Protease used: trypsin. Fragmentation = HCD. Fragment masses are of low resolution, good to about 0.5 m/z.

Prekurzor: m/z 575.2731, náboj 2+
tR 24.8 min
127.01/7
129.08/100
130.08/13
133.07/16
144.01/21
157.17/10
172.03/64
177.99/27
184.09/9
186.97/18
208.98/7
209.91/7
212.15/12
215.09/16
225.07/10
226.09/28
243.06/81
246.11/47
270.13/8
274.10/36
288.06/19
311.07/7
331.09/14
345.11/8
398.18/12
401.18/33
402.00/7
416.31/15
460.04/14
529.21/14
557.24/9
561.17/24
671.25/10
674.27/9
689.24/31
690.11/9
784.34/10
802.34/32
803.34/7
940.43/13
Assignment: EGSADETLATR
Posterior probability: 90%
Modified residues: none | Elemental formula: C45H76N14O21 | Monoisotopic mass: 1148.5309 Da | Precursor mass error: +0.6 ppm | Matched intensity: 18% | Bond coverage: 4 of 10 | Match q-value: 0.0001 | Observed mass: 1148.532 Da | Residues whose order the peaks leave open: E1-G2, D5-E6, T7-R11
Assignments:
mz,ion
186.97,b2
246.11,a3
274.10,b3
345.11,b4
460.04,b5 or y4
561.17,y5